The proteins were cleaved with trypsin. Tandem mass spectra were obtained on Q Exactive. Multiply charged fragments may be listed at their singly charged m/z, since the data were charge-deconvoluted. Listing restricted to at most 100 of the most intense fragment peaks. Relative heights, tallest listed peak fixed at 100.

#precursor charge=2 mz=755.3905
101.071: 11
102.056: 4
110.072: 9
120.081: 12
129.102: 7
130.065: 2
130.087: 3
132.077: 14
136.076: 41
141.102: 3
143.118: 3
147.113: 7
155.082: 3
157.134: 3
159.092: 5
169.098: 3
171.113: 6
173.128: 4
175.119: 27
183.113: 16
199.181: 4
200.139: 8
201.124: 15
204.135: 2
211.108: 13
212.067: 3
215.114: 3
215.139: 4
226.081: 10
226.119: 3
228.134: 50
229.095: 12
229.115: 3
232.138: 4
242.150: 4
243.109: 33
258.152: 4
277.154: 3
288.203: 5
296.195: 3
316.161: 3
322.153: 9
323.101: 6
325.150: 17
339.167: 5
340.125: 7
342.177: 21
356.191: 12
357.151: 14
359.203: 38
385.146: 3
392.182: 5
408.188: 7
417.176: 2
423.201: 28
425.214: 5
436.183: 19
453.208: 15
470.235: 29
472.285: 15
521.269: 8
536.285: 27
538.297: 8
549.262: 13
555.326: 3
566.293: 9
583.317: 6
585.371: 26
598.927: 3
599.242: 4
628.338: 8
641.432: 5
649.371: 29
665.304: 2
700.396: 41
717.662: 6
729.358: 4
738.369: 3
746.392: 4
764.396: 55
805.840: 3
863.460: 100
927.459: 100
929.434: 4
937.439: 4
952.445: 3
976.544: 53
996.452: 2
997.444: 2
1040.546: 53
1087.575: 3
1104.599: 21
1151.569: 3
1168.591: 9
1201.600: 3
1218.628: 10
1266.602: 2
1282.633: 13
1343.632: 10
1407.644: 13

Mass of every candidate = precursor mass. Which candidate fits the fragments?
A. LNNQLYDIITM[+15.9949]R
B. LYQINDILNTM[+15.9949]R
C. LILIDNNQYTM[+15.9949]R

Candidate A. In terms of matched b and y ions, the counts are 15 for A, 5 for B and 4 for C.

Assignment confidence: high, 99%
Marked peaks: 101.071 -> Imm-Q; 136.076 -> Imm-Y; 175.119 -> y1; 200.139 -> a2; 211.108 -> b2-NH3; 215.114 -> int(NQ-CO); 215.139 -> int(IT); 228.134 -> b2; 229.095 -> int(NN); 242.150 -> int(QL); 243.109 -> int(NQ); 277.154 -> int(LY); 322.153 -> y2; 325.150 -> b3-NH3; 342.177 -> b3; 356.191 -> int(NQL); 357.151 -> int(NNQ); 359.203 -> y3-CH4SO; 392.182 -> int(LYD); 423.201 -> y3; 453.208 -> b4-NH3; 470.235 -> b4; 472.285 -> y4-CH4SO; 536.285 -> y4; 555.326 -> a5; 566.293 -> b5-NH3; 583.317 -> b5; 585.371 -> y5-CH4SO; 649.371 -> y5; 700.396 -> y6-CH4SO; 729.358 -> b6-NH3; 764.396 -> y6; 863.460 -> y7-CH4SO; 927.459 -> y7; 976.544 -> y8-CH4SO; 1040.546 -> y8; 1087.575 -> b9; 1104.599 -> y9-CH4SO; 1151.569 -> y9-NH3; 1168.591 -> y9; 1282.633 -> y10